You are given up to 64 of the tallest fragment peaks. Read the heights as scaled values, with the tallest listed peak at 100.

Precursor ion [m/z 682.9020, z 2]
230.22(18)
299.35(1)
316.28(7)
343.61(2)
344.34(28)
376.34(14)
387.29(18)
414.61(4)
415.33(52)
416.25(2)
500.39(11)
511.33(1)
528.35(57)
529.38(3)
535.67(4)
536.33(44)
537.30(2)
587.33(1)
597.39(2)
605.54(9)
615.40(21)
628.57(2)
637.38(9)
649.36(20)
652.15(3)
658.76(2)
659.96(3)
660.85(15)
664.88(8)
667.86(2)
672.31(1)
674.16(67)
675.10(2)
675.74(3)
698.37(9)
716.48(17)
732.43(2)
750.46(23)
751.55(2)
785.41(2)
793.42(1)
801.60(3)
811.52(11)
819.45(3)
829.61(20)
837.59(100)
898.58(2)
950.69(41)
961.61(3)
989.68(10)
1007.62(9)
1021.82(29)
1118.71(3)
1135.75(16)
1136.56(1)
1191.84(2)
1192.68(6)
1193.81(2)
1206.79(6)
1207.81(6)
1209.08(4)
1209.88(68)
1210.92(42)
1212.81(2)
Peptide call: [TMT6plex]-NAISTIC[Carbamidomethyl]K[TMT6plex] [almost certain]
Mods: a TMT 6/10/11-plex tag on the N-terminus, carbamidomethylation on C7 and a TMT 6/10/11-plex tag on K8
Calculated monoisotopic mass: 1363.7899 Da
Precursor mass error: -0.3 ppm
Explained intensity: 70%
Bond coverage: 7 of 7
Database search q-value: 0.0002
From protein: Ubiquitinconjugating enzyme subfamily protein (PAPYR_6789, A0ABQ8UK41)
Precursor neutral mass: 1363.789 Da
Order not shown by the fragments: none
Fragment assignments:
230.22(18) <none>
299.35(1) <none>
316.28(7) <a1>
343.61(2) <none>
344.34(28) <b1>
376.34(14) <y1>
387.29(18) <a2>
414.61(4) <none>
415.33(52) <b2>
416.25(2) <b2 isotope>
500.39(11) <a3>
511.33(1) <none>
528.35(57) <b3>
529.38(3) <b3 isotope>
535.67(4) <none>
536.33(44) <y2>
537.30(2) <y2 isotope>
587.33(1) <none>
597.39(2) <none>
605.54(9) <none>
615.40(21) <b4>
628.57(2) <none>
637.38(9) <none>
649.36(20) <y3>
652.15(3) <none>
658.76(2) <none>
659.96(3) <none>
660.85(15) <none>
664.88(8) <none>
667.86(2) <none>
672.31(1) <none>
674.16(67) <prec-H2O++>
675.10(2) <none>
675.74(3) <none>
698.37(9) <b5-H2O>
716.48(17) <b5>
732.43(2) <none>
750.46(23) <y4>
751.55(2) <y4 isotope>
785.41(2) <none>
793.42(1) <none>
801.60(3) <a6>
811.52(11) <b6-H2O>
819.45(3) <y5-H2O>
829.61(20) <b6>
837.59(100) <y5>
898.58(2) <none>
950.69(41) <y6>
961.61(3) <a7>
989.68(10) <b7>
1007.62(9) <none>
1021.82(29) <y7>
1118.71(3) <none>
1135.75(16) <none>
1136.56(1) <none>
1191.84(2) <none>
1192.68(6) <none>
1193.81(2) <none>
1206.79(6) <none>
1207.81(6) <none>
1209.08(4) <none>
1209.88(68) <none>
1210.92(42) <none>
1212.81(2) <none>

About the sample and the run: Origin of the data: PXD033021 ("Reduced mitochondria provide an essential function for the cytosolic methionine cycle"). This one is from Paratrimastix pyriformis. Conditions of this sample: material: cells; tmt channels: differential centrifugation subcellular fractions (LOPIT). The proteins were cleaved with trypsin. These are CID spectra acquired on Orbitrap Fusion. Fragment tolerance: 0.5 m/z.